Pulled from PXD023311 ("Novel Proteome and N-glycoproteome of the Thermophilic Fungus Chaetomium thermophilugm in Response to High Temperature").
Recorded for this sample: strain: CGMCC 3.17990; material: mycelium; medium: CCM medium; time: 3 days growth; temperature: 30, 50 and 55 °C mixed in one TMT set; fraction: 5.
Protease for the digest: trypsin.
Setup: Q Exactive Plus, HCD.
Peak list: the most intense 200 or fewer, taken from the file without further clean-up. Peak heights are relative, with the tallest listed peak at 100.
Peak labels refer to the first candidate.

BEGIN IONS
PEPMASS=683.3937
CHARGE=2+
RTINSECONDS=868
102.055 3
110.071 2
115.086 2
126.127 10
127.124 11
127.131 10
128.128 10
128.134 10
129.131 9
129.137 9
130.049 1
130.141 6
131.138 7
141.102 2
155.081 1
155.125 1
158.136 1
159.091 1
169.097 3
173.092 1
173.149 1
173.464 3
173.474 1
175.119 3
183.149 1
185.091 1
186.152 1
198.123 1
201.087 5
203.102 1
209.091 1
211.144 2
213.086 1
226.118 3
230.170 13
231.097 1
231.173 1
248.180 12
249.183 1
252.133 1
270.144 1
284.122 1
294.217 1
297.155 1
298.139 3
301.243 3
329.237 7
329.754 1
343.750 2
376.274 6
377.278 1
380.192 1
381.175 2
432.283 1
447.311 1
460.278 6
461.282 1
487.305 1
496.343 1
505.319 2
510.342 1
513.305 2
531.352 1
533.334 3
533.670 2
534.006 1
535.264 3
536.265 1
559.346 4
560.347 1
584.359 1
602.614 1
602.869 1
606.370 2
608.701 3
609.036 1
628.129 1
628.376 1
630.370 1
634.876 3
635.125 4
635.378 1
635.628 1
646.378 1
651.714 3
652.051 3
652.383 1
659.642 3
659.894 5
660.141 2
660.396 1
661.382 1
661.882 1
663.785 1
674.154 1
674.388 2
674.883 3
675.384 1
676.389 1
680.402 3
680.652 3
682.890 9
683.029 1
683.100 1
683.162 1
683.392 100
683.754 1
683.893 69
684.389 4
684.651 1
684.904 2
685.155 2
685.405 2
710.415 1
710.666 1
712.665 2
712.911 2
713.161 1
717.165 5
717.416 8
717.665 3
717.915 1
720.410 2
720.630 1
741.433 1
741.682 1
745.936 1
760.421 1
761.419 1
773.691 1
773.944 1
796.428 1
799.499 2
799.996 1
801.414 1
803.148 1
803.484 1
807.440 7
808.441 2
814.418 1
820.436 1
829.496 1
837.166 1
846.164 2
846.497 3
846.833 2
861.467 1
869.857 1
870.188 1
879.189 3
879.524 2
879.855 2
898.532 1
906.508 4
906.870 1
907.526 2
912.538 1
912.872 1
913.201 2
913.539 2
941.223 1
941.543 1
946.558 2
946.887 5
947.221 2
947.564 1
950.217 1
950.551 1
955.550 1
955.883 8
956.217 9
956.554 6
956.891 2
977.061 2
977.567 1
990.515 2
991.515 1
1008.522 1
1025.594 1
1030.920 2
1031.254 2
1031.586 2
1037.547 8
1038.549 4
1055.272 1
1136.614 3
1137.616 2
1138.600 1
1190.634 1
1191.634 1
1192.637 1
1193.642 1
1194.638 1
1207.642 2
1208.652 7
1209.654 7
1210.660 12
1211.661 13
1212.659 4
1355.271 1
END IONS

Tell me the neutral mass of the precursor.
By the relation M = (m/z − 1.00728) × 2, M is 1364.773 Da.

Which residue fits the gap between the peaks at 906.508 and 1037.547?
It works out to 131.039, which fits methionine (M) (residue mass 131.040).

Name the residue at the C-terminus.
K (lysine).

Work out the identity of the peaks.
102.055 = E immonium; 126.127 = tag reporter; 127.124 = tag reporter; 127.131 = tag reporter; 128.128 = tag reporter; 128.134 = tag reporter; 129.131 = tag reporter; 129.137 = tag reporter; 130.141 = tag reporter; 131.138 = tag reporter; 230.170 = intact tag; 231.173 = intact tag M+1; 301.243 = a1; 329.237 = b1; 376.274 = y1; 377.278 = y1 M+1; 432.283 = a2; 460.278 = b2; 461.282 = b2 M+1; 487.305 = y2-18; 505.319 = y2; 531.352 = a3; 559.346 = b3; 560.347 = b3 M+1; 606.370 = y3; 646.378 = b4; 674.388 = precursor-18^2; 674.883 = precursor-17^2; 675.384 = precursor-17^2 M+1; 683.392 = precursor^2; 683.893 = precursor^2 M+1; 684.389 = precursor^2 M+2; 720.410 = y4; 760.421 = b5; 761.419 = b5 M+1; 807.440 = y5; 808.441 = y5 M+1; 861.467 = b6; 906.508 = y6; 990.515 = b7; 991.515 = b7 M+1; 1037.547 = y7; 1038.549 = y7 M+1

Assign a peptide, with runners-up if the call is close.
(+229.16)-VMVSNTEK(+229.16) - near certain

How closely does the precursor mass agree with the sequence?
The mass error is -0.8 ppm, as the calculated m/z is 683.3942.